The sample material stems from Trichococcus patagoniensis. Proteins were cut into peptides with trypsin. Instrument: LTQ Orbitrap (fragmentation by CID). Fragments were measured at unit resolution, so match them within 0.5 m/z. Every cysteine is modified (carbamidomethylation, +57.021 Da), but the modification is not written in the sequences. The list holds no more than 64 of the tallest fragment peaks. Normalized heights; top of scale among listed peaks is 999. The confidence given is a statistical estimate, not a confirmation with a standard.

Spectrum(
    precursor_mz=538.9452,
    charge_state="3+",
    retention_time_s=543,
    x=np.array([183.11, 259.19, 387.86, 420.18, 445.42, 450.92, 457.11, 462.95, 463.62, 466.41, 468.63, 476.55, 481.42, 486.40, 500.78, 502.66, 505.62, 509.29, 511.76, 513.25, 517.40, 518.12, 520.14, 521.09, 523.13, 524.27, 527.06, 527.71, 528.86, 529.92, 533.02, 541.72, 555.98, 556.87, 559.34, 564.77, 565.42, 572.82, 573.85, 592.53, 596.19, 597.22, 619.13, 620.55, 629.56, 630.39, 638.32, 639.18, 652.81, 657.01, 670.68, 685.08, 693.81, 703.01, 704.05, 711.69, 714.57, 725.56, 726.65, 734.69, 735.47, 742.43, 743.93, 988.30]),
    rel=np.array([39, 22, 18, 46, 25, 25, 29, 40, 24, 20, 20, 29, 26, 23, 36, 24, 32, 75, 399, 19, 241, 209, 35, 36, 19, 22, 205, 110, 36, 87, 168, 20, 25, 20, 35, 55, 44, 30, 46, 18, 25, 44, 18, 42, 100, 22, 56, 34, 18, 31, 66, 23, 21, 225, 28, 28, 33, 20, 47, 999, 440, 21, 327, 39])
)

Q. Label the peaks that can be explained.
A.
- 183.11: a2
- 509.29: y8 2+
- 533.02: parent-H2O 3+
- 572.82: b9 2+
- 573.85: y9 2+
- 629.56: y10-H2O 2+
- 638.32: y10 2+
- 703.01: y11 2+
- 734.69: b12 2+
- 742.43: y6
- 988.30: b8

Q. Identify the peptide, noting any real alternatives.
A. {"[Gln->pyro-Glu]-QVEEEM[Oxidation]KDRPVKK": 0.99}